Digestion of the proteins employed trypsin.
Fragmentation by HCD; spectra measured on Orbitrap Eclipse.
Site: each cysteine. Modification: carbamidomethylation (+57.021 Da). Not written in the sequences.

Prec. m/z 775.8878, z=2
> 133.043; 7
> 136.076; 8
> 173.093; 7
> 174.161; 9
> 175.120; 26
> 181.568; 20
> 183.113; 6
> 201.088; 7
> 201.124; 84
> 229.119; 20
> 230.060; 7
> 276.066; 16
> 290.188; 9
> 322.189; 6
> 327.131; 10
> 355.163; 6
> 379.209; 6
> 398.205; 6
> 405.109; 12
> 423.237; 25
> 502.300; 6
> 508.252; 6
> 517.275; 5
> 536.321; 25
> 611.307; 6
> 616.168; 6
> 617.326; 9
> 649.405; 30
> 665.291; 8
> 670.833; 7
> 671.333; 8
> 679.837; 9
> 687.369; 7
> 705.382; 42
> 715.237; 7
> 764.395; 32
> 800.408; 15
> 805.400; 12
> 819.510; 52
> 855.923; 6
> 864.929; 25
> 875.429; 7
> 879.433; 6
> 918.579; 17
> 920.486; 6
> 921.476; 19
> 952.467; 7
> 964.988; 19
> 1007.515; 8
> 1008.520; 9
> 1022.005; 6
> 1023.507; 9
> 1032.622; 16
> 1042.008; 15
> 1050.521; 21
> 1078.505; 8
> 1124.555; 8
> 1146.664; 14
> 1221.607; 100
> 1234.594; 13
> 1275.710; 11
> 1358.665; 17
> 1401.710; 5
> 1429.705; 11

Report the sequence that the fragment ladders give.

The precursor sits at m/z 775.8878 with charge 2+, so the neutral mass is 1549.761 Da.

Start at 19.018 (water plus a proton) and follow the y series from the C-terminus:
y1 175.120: +156.102 = R
y2 322.189: +147.069 = F
y3 423.237: +101.048 = T
y4 536.321: +113.084 = L/I
y5 649.405: +113.084 = L/I
y 819.510: +170.105 = maybe A + V, or G + L/I; order not shown
y 918.579: +99.069 = V
y 1032.622: +114.043 = N
y 1146.664: +114.042 = N
y 1275.710: +129.046 = E
From the last y ion to the whole peptide (MH+): 275.06 = maybe C(+57.02) + D; order not shown

b ions in order from the N-terminus, measured from a proton (1.007):
b2 276.066: +275.059 = maybe C(+57.02) + D; order not shown
b3 405.109: +129.043 = E

These steps get as far as [275.059 Da]ENNV[170.105 Da]LLTFR, leaving the gaps open. L = Leu or Ile.

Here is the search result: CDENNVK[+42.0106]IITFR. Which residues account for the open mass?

The gap of 275.059 is C[+57.0215]D, calculated 275.058.
The gap of 170.105 is K[+42.0106], calculated 170.106.
Whole peptide: calculated 1549.756 Da, measured 1549.761.

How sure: confident
What each peak is: 133.043 [a1], 175.120 [y1], 276.066 [b2], 322.189 [y2], 405.109 [b3], 423.237 [y3], 536.321 [y4], 616.168 [b5-NH3], 649.405 [y5], 715.237 [b6-NH3], 819.510 [y6], 918.579 [y7], 1032.622 [y8], 1146.664 [y9], 1275.710 [y10]